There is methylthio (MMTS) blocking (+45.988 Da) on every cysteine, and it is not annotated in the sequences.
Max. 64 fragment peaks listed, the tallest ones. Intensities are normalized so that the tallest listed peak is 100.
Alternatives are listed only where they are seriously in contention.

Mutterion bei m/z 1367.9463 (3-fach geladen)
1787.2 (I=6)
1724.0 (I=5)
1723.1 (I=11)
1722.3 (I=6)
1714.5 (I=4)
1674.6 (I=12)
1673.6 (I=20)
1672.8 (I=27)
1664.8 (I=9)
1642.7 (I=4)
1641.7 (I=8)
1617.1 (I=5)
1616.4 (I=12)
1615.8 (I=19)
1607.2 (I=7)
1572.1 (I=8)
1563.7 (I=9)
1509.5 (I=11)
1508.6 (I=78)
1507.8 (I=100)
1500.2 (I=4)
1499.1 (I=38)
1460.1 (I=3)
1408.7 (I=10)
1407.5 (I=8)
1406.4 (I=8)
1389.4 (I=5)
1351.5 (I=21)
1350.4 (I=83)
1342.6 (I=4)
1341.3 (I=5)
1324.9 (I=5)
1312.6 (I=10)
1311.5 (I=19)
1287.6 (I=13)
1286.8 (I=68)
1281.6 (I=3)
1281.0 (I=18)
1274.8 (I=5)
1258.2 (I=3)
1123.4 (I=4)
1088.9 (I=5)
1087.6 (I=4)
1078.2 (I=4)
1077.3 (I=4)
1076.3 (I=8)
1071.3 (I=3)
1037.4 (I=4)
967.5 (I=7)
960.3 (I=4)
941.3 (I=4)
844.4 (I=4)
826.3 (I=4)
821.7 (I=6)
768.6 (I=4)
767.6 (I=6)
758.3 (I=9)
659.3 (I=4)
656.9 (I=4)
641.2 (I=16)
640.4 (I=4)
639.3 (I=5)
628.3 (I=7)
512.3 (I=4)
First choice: (ac)-SDPSTEVNSEPTVPSTEETTNTDTNDSQEAEKPAPAKR, 90%
Modified residues: acetylation on the N-terminus
Molecular formula: C166H265N47O74
Calculated mass: 4100.8418 Da
Share of listed intensity explained: 59%
Source protein: Uncharacterized protein (BEMITA_LOCUS6962, A0A9P0A784)
Location: 2-39
Protein's organism: Bemisia tabaci
Observed mass: 4100.817 Da
Labelled peaks: 639.3 = y6; 641.2 = b6-H2O; 659.3 = b6; 758.3 = b7; 767.6 = y7; 768.6 = y7+i; 941.3 = b9-H2O; 967.5 = y9; 1071.3 = b10-NH3; 1087.6 = y20(2+); 1281.6 = b24(2+); 1286.8 = y36(3+); 1311.5 = y12; 1312.6 = y12+i; 1350.4 = y25-H2O(2+) or y25-NH3(2+); 1408.7 = y26(2+) or y13-H2O; 1499.1 = y28-H2O(2+) or y28-NH3(2+); 1507.8 = y28(2+); 1563.7 = y29-NH3(2+) or y29-H2O(2+); 1572.1 = y29(2+); 1615.8 = y30(2+); 1641.7 = y15; 1672.8 = y31(2+); 1722.3 = y32(2+); 1723.1 = b32-H2O(2+)

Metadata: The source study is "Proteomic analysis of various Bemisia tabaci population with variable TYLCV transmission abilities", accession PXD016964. Taxon: Bemisia tabaci. Recorded for this sample: material: whole adult insects; medium: cotton seedlings. The peptides come from proteins digested with trypsin. Instrument of acquisition: LTQ Orbitrap Velos. Fragment masses are of low resolution, good to about 0.5 m/z.